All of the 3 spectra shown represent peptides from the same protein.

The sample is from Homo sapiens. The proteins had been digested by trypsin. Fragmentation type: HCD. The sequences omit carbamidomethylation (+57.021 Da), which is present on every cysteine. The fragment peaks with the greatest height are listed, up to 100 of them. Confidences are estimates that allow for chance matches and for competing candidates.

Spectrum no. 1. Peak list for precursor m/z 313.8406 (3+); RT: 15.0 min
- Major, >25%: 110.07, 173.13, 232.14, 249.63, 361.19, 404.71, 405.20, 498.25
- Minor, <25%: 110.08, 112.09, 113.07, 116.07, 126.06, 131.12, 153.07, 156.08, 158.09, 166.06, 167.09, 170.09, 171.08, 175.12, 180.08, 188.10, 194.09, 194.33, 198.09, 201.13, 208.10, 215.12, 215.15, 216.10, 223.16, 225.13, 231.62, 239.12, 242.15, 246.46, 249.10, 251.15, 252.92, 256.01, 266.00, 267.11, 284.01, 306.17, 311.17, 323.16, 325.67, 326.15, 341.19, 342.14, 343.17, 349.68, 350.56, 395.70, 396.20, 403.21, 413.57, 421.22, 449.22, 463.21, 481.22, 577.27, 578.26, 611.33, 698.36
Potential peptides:
- LQSLHEGR | 99%
What each peak is: 175.12 y_1 +R | 232.14 y_2 +G | 361.19 y_3 +E | 498.25 y_4 +H | 249.63 y_4(2+) | 611.33 y_5 +L | 306.17 y_5(2+) | 698.36 y_6 +S | 349.68 y_6(2+) | 242.15 b_2 +LQ | 158.09 y_1-17 | 215.12 y_2-17 | 343.17 y_3-18 | 481.22 y_4-17 | 404.71 y_7-18(2+) | 405.20 y_7-17(2+) | 225.13 b_2-17 | 311.17 b_3-18 | 173.13 internal SL-28 | 188.10 internal QS-28 | 198.09 internal QS-18 | 201.13 internal SL | 216.10 internal QS | 223.16 internal LH-28 | 239.12 internal HE-28 | 249.10 internal HE-18 | 251.15 internal LH | 267.11 internal HE | 110.07 imm H | 112.09 imm R-17

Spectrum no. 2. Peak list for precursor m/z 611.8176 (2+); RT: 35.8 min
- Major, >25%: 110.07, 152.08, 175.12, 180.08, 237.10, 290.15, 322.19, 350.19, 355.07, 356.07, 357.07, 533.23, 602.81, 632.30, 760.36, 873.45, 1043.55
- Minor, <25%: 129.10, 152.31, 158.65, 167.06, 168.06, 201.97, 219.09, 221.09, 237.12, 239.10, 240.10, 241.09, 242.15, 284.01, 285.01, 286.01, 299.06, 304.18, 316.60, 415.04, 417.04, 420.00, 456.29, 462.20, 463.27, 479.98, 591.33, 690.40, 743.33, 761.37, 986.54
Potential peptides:
- [Acetyl]-HGILQVAGDDR | 99%
What each peak is: 175.12 y_1 +R | 290.15 y_2 +D | 462.20 y_4 +GD | 533.23 y_5 +A | 632.30 y_6 +V | 760.36 y_7 +Q | 873.45 y_8 +L | 986.54 y_9 +I | 1043.55 y_10 +G | 180.08 b_1 +[Acetyl]-H | 237.10 b_2 +G | 350.19 b_3 +I | 463.27 b_4 +L | 591.33 b_5 +Q | 690.40 b_6 +V | 219.09 b_2-18 | 152.08 a_1 | 322.19 a_3 | 602.81 precursor-18(2+) | 242.15 internal LQ | 110.07 imm H

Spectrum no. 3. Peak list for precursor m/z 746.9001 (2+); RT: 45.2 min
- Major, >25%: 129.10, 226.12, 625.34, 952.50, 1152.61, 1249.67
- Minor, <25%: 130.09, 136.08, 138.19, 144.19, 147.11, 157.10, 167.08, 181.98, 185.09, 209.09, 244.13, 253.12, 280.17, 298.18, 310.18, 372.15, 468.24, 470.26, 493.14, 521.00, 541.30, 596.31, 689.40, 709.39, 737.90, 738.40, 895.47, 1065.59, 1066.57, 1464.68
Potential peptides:
- N[Deamidated]KPSLGWLQSAYK | 99%
What each peak is: 147.11 y_1 +K | 310.18 y_2 +Y | 468.24 y_4 +SA | 596.31 y_5 +Q | 709.39 y_6 +L | 895.47 y_7 +W | 952.50 y_8 +G | 1065.59 y_9 +L | 1152.61 y_10 +S | 1249.67 y_11 +P | 625.34 y_11(2+) | 244.13 b_2 +N[Deamidated]K | 541.30 b_5 +PSL | 129.10 y_1-18 | 130.09 y_1-17 | 226.12 b_2-18 | 737.90 precursor-18(2+) | 738.40 precursor-17(2+) | 157.10 internal PS-28 | 167.08 internal PS-18 | 185.09 internal PS | 280.17 internal PSL-18 | 298.18 internal PSL | 136.08 imm Y

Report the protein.
Rho GTPase-activating protein 8 (ARHGAP8, P85298).

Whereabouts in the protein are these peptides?
HGILQVAGDDR (20-30), NKPSLGWLQSAYK (83-95), LQSLHEGR (198-205).

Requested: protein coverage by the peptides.
Coverage by residue: 32 of 464 (7%).